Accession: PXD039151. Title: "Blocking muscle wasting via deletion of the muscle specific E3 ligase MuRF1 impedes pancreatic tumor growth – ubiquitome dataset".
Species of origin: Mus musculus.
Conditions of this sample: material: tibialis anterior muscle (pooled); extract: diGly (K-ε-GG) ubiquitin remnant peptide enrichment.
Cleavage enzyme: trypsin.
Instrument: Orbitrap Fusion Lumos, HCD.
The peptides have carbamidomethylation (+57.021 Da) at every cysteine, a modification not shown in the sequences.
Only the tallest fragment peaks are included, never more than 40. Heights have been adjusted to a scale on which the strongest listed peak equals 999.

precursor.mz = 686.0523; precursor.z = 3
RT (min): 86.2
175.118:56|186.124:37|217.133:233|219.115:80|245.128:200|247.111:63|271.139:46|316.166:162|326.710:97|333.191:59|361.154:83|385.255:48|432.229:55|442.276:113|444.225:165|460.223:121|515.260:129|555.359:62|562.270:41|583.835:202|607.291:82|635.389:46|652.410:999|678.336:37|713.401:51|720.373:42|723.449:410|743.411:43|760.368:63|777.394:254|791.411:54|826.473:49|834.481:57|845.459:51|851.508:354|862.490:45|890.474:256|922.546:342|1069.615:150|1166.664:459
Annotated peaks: 175.118 = y1 +R; 385.255 = y3 +PL; 442.276 = y4 +G; 555.359 = y5 +L; 652.410 = y6 +P; 326.710 = y6^2+; 723.449 = y7 +A; 851.508 = y8 +Q; 922.546 = y9 +A; 1069.615 = y10 +F; 1166.664 = y11 +P; 583.835 = y11^2+; 247.111 = b2 +M[+15.9949]V; 361.154 = b3 +N; 460.223 = b4 +V; 607.291 = b5 +F; 720.373 = b6 +L; 777.394 = b7 +G; 890.474 = b8 +I; 635.389 = y6-17; 834.481 = y8-17; 713.401 = b7-64; 760.368 = b7-17; 219.115 = a2; 432.229 = a4; 217.133 = internal PF-28; 245.128 = internal PF; 271.139 = internal AQA; 316.166 = internal PFA; 444.225 = internal PFAQ; 515.260 = internal PFAQA
Candidate: M[+15.9949]VNVFLGIPFAQAPLGPLR, 99%
Molecular formula: C97H154N24O23S; Precursor mass error: +0.5 ppm; Matched intensity: 93%; Taxon: Mus musculus